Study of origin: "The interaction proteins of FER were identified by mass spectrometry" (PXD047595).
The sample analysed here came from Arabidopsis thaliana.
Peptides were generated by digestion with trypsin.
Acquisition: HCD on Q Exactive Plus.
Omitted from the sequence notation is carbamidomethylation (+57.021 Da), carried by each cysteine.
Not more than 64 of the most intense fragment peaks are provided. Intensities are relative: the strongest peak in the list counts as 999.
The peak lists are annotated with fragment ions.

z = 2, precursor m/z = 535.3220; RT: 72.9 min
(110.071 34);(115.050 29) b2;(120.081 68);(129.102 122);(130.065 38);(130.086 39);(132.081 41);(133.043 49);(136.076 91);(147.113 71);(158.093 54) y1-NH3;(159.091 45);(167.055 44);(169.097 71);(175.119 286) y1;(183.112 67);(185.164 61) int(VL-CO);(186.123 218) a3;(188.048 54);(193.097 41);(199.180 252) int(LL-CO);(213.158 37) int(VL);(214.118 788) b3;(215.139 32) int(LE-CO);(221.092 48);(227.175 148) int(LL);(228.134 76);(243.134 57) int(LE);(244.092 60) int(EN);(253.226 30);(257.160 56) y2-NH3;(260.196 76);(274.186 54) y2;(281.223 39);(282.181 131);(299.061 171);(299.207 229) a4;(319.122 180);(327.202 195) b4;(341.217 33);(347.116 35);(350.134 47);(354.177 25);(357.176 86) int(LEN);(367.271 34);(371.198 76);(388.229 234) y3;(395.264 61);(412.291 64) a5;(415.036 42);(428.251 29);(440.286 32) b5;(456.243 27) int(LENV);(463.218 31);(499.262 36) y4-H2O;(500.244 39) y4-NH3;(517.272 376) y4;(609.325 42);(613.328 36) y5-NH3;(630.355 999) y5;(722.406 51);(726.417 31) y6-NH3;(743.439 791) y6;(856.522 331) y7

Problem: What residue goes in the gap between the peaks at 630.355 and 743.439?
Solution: The gap is 113.084, which matches leucine or isoleucine (L/I), residue mass 113.084.

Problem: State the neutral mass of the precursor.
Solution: Mass (neutral) 1068.629 Da, computed as (m/z − 1.00728) × 2.

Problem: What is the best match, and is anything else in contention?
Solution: GGVLLLENVR (0.99)